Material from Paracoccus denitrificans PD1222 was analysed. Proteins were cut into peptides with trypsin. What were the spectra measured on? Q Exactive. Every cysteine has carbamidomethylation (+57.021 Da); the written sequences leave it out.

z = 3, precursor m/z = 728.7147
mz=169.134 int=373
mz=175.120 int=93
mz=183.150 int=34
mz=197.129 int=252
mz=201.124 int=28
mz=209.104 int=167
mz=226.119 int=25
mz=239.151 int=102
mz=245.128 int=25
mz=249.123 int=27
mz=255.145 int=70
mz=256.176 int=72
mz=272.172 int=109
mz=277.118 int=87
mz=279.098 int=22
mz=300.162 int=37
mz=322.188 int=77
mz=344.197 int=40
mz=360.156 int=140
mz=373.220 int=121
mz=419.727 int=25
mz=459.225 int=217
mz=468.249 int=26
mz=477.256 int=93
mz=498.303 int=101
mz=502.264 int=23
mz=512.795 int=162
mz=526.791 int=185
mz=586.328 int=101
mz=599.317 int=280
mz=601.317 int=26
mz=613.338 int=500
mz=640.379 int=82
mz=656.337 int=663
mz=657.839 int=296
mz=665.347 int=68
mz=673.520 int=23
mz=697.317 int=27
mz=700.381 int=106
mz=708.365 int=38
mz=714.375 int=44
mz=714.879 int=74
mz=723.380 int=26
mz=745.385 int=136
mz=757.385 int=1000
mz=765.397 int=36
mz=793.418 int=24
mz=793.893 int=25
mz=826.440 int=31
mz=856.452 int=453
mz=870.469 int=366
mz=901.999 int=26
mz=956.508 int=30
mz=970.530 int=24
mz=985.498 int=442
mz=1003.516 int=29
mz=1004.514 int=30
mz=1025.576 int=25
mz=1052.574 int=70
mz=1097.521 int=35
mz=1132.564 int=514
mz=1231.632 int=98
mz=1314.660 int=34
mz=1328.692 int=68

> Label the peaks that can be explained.
| m/z | ion |
|---|---|
| 175.120 | y1 |
| 272.172 | y2 |
| 373.220 | y3 |
| 502.264 | y4 |
| 599.317 | y5 |
| 300.162 | y5^2+ |
| 656.337 | y6 |
| 757.385 | y7 |
| 870.469 | y8 |
| 985.498 | y9 |
| 1132.564 | y10 |
| 1231.632 | y11 |
| 1328.692 | y12 |
| 256.176 | b2 |
| 498.303 | b4 |
| 613.338 | b5 |
| 856.452 | b7 |
| 477.256 | b8^2+ |
| 1052.574 | b9 |
| 526.791 | b9^2+ |
| 1314.660 | b11 |
| 657.839 | b11^2+ |
| 714.375 | b12^2+ |
| 793.418 | b14^2+ |
| 255.145 | y2-NH3 |
| 239.151 | b2-NH3 |
| 419.727 | b7-H2O^2+ |
| 468.249 | b8-H2O^2+ |
| 169.134 | int(PV-CO) |
| 197.129 | int(PV) |
| 344.197 | int(PVF) |
| 459.225 | int(PVFD) |
| 714.879 | b12^2+ 13C |

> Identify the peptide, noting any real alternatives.
VRIEDDKPVFDITGPETPR (prob. 0.99)

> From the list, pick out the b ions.
b2, b4, b5, b7, b8, b9, b11, b12 and b14.